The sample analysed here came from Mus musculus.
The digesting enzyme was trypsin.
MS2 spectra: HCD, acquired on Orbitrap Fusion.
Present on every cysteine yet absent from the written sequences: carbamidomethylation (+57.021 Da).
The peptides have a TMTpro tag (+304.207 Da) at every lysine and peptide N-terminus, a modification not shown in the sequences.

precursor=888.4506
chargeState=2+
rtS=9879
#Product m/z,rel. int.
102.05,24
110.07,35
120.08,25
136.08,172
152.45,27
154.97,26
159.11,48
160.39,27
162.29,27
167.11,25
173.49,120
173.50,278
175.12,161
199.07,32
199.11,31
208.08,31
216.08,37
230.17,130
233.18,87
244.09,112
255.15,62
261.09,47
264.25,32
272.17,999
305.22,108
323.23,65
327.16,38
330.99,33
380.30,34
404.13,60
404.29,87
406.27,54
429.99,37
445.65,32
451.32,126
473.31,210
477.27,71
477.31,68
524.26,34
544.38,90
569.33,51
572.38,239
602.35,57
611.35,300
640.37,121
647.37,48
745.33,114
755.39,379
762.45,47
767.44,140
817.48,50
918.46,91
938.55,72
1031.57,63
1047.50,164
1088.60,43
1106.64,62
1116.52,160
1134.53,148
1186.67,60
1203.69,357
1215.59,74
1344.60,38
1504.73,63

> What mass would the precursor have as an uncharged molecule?
A neutral mass of 1774.887 Da follows from (m/z − 1.00728) × 2.

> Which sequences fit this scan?
VNEGLVDGWDDPR (0.99)

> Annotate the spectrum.
- 175.12: y1
- 272.17: y2
- 745.33: y6
- 404.29: b1
- 647.37: b3
- 817.48: b5
- 1031.57: b7
- 1088.60: b8
- 1504.73: b11
- 255.15: y2-NH3
- 102.05: imm. E
- 305.22: tag ion

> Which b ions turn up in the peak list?
b1, b3, b5, b7, b8 and b11.

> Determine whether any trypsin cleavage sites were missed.
There are none.

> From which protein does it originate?
Bifunctional glutamate/proline--tRNA ligase (Eprs1, Q8CGC7), residues 442 to 454.